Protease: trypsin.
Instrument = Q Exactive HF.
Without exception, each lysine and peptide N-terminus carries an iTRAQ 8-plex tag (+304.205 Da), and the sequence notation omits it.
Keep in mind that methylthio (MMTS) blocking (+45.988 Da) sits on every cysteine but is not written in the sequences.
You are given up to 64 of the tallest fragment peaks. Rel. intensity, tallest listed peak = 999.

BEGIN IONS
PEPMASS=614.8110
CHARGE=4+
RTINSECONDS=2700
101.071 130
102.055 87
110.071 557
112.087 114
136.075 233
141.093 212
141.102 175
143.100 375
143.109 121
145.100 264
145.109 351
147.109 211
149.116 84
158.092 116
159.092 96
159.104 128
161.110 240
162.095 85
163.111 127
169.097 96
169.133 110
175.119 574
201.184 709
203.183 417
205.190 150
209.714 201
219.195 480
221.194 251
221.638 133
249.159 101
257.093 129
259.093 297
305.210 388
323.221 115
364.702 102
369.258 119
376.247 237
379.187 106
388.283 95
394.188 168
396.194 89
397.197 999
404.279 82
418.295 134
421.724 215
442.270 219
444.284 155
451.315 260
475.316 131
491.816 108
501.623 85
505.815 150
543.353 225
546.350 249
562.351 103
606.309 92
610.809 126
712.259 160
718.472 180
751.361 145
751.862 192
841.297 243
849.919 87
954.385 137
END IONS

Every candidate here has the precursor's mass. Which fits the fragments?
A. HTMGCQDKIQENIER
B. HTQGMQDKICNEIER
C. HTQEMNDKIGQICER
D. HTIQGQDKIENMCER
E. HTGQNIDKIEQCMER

HTGQNIDKIEQCMER, labeled E.

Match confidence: confident, 99%
Assigned peaks:
mz,ion
175.119,y1
712.259,y5
841.297,y6
954.385,y7
751.361,y9^2+
442.270,b1
221.638,b1^2+
364.702,b4^2+
421.724,b5^2+
501.623,b8^3+
158.092,y1-NH3
101.071,Imm-Q
102.055,Imm-E
110.071,Imm-H
112.087,Imm-R-NH3
305.210,tag ion
751.862,y9^2+ isotope